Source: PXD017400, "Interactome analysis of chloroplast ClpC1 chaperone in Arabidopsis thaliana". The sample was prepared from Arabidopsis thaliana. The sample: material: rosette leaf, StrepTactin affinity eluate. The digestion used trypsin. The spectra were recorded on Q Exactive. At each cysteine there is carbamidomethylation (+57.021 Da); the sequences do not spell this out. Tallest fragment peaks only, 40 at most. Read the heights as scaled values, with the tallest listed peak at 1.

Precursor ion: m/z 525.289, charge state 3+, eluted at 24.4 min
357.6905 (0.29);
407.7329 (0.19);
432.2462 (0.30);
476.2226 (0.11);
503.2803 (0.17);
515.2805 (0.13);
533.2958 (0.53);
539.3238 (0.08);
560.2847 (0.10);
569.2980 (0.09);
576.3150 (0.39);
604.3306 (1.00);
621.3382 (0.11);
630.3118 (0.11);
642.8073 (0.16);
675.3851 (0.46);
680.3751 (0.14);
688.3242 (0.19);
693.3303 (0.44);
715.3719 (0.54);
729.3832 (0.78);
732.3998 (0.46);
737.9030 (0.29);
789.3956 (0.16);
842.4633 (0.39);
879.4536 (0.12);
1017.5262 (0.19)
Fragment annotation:
| m/z | ion |
|---|---|
| 357.6905 | y7-H2O++ |
| 432.2462 | y4 |
| 515.2805 | y5-H2O |
| 533.2958 | y5 |
| 539.3238 | b5-H2O |
| 604.3306 | y6 |
| 621.3382 | y12-NH3++ |
| 680.3751 | y13++ |
| 715.3719 | y7-NH3 |
| 729.3832 | b7 |
| 732.3998 | y7 |
| 737.9030 | y14++ |
| 842.4633 | b8 |
| 1017.5262 | y10 |
Ranking:
1. VDTKIDGIQATGLDK: 0.99
Calculated monoisotopic mass: 1572.8359 Da | Bond coverage: 8 of 14 | Neutral mass: 1572.845 Da | Residues whose order the peaks leave open: T3-I5, D6-G7, G12-K15